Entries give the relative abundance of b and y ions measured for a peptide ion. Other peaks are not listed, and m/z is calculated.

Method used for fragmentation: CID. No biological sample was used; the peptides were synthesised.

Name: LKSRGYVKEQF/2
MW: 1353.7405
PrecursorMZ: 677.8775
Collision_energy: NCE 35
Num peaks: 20
242.186 2 b2
294.145 8 y2
423.187 3 y3
466.787 11 b8++
485.319 10 b4
513.772 4 y8++
531.309 14 b9++
542.341 2 b5
551.282 22 y4
557.288 12 y9++
595.338 100 b10++
621.336 6 y10++
650.351 10 y5
705.404 13 b6
804.473 48 b7
870.436 5 y7
932.568 74 b8
1026.537 3 y8
1061.610 48 b9
1113.569 13 y9

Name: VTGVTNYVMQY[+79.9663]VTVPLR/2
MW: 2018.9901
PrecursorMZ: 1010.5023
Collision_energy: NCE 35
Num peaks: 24
385.256 100 y3
484.324 15 y4
572.304 2 b6
585.372 11 y5
684.440 8 y6
735.367 5 b7
832.399 2 y13++
834.436 9 b8
910.444 2 y15++
927.470 11 y7
960.968 3 y16++
965.476 8 b9
1055.529 6 y8
1093.535 4 b10
1186.569 28 y9
1285.637 15 y10
1336.564 4 b11
1435.633 11 b12
1448.701 6 y11
1536.680 10 b13
1562.744 4 y12
1635.749 59 b14
1663.791 4 y13
1845.886 1 b16

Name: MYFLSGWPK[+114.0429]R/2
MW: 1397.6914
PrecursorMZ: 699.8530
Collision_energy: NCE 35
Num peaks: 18
295.111 13 b2
417.257 4 y2
422.725 4 y6++
442.180 31 b3
479.267 2 y7++
514.310 100 y3
552.801 45 y8++
555.264 10 b4
612.797 4 b9++
634.333 9 y9++
642.296 21 b5
757.410 56 y5
844.442 54 y6
885.396 28 b7
957.526 23 y7
982.449 2 b8
1104.595 12 y8
1224.587 4 b9

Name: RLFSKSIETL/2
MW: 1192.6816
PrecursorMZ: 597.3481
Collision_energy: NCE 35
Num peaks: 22
233.150 25 y2
270.192 7 b2
360.214 5 b6++
362.192 5 y3
389.221 5 y7++
416.756 9 b7++
417.261 45 b3
475.276 9 y4
481.277 49 b8++
504.293 38 b4
519.297 4 y9++
531.801 100 b9++
562.308 7 y5
632.388 65 b5
690.403 5 y6
719.420 20 b6
777.435 5 y7
832.504 84 b7
924.504 4 y8
961.547 62 b8
1037.588 5 y9
1062.594 4 b9

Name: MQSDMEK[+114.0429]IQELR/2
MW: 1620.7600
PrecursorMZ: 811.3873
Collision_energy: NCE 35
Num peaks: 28
260.106 12 b2
288.203 37 y2
347.138 5 b3
417.246 40 y3
450.767 1 y6++
462.165 13 b4
482.697 1 b7++
545.304 100 y4
580.808 11 y8++
593.206 7 b5
638.322 3 y9++
658.388 66 y5
667.789 1 b10++
681.838 49 y10++
722.248 15 b6
724.331 1 b11++
745.867 14 y11++
900.526 51 y6
964.386 28 b7
1029.569 38 y7
1077.470 43 b8
1160.609 35 y8
1205.529 22 b9
1275.636 25 y9
1334.572 17 b10
1362.668 54 y10
1447.656 17 b11
1490.727 2 y11

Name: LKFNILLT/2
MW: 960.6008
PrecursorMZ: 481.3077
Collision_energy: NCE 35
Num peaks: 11
233.150 27 y2
242.186 23 b2
346.234 27 y3
365.237 7 b6++
421.779 100 b7++
459.318 37 y4
503.298 10 b4
616.382 53 b5
720.429 37 y6
729.466 67 b6
842.550 100 b7

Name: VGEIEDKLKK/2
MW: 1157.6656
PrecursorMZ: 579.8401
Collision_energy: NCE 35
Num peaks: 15
275.208 13 y2
286.140 1 b3
386.198 5 b7++
388.292 46 y3
399.224 2 b4
437.274 2 y7++
442.740 9 b8++
501.795 1 y8++
506.787 13 b9++
516.387 16 y4
530.306 4 y9++
643.293 8 b6
771.388 92 b7
884.472 77 b8
1012.567 100 b9

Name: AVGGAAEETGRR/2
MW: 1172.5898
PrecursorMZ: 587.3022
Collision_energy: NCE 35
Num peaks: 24
171.113 1 b2
175.119 14 y1
228.134 2 b3
285.156 4 b4
331.220 3 y2
356.193 9 b5
374.191 4 y6++
388.242 6 y3
409.709 18 y7++
427.230 7 b6
445.228 20 y8++
473.739 24 y9++
489.289 54 y4
500.246 6 b11++
502.249 100 y10++
551.784 21 y11++
556.273 54 b7
618.332 37 y5
685.315 14 b8
747.374 7 y6
818.411 9 y7
889.449 2 y8
999.485 57 b11
1003.492 10 y10